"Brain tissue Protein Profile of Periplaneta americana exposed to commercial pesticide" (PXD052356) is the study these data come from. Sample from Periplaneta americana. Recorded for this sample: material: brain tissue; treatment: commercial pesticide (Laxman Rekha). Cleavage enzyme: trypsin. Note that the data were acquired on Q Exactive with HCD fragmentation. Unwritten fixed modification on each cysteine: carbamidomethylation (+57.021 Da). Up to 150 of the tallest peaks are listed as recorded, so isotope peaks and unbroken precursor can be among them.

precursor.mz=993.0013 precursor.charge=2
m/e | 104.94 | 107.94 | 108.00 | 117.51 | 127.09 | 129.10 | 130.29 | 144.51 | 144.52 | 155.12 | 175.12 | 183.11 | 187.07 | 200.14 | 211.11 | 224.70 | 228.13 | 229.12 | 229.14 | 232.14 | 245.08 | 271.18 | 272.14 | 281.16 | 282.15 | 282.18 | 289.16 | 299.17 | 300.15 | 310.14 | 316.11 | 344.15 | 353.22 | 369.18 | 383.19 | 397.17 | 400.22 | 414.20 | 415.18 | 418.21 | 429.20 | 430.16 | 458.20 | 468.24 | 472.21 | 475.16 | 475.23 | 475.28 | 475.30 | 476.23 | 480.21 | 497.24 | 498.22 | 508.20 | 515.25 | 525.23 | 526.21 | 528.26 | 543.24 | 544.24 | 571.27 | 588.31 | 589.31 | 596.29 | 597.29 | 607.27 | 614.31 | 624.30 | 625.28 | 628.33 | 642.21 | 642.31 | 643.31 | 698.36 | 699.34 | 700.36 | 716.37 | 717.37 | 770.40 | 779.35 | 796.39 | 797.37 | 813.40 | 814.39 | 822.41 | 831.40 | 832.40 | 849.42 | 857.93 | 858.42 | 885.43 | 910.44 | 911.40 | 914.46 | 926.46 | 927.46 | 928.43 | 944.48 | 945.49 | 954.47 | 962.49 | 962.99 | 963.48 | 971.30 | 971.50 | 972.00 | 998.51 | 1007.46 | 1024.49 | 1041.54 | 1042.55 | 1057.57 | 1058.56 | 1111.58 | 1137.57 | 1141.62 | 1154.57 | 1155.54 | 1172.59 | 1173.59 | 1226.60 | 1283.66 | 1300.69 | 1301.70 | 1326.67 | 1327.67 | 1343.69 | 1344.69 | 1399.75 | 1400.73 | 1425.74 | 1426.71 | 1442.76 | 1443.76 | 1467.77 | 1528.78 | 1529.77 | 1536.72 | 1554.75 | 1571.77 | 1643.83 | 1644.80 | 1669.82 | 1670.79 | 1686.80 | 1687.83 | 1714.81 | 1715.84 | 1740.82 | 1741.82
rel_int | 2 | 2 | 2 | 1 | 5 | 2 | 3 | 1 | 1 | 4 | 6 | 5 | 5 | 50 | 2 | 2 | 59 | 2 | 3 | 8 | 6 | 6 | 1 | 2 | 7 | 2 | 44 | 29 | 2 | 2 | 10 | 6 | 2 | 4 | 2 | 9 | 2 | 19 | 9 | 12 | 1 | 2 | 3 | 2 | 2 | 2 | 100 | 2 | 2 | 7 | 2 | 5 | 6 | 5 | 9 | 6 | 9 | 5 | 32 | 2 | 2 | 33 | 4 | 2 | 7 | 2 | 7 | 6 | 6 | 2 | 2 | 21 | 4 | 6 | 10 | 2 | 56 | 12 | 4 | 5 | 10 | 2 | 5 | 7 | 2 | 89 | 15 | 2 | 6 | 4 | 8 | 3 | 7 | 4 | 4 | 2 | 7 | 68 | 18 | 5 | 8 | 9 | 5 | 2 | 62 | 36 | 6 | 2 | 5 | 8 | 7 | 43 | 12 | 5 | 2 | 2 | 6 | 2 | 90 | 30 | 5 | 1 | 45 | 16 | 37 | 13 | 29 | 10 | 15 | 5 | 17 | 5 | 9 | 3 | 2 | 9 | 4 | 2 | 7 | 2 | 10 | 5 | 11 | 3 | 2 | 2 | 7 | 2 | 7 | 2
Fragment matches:
175.12: y1+
232.14: y2+
289.16: y3+
418.21: y4+
475.23: y5+
588.31: y6+
716.37: y7+
831.40: y8+
944.48: y9+
1057.57: y10+
1172.59: y11+
1343.69: y12+
1442.76: y13+
228.13: b2+
299.17: b3+
414.20: b4+
543.24: b5+
642.31: b6+
928.43: b8+
272.14: y3-NH3+
458.20: y5-NH3+
698.36: y7-H2O+
1326.67: y12-NH3+
1425.74: y13-NH3+
1669.82: y15-NH3+
211.11: b2-NH3+
281.16: b3-H2O+
282.15: b3-NH3+
397.17: b4-NH3+
525.23: b5-H2O+
526.21: b5-NH3+
624.30: b6-H2O+
625.28: b6-NH3+
796.39: b7-NH3+
1024.49: b9-NH3+
200.14: a2+
271.18: a3+
515.25: a5+
614.31: a6+
187.07: int(AD)
229.12: int(EV)
245.08: int(DE)
300.15: int(LAD)
316.11: int(ADE)
344.15: int(DEV)
400.22: int(EVK(carb))
415.18: int(ADEV)
429.20: int(LADE)
229.14: b2+ M+1
476.23: y5+ M+1
544.24: b5+ M+1
643.31: b6+ M+1
717.37: y7+ M+1
832.40: y8+ M+1
945.49: y9+ M+1
1058.56: y10+ M+1
1173.59: y11+ M+1
1327.67: y12-NH3+ M+1
1344.69: y12+ M+1
1443.76: y13+ M+1
Candidates:
#1 NLADEVK(carb)DLLDQIGEGGR | 90%
PTMs: carbamylation on K7
Precursor error: +1.0 ppm
Backbone bonds with an ion: 16 of 17
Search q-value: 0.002
From protein: Myosin heavy chain, muscle (ANN_16030, A0ABQ8SHU0)
Protein positions: 2188-2205
Organism: Periplaneta americana
Residues whose order the peaks leave open: N1-L2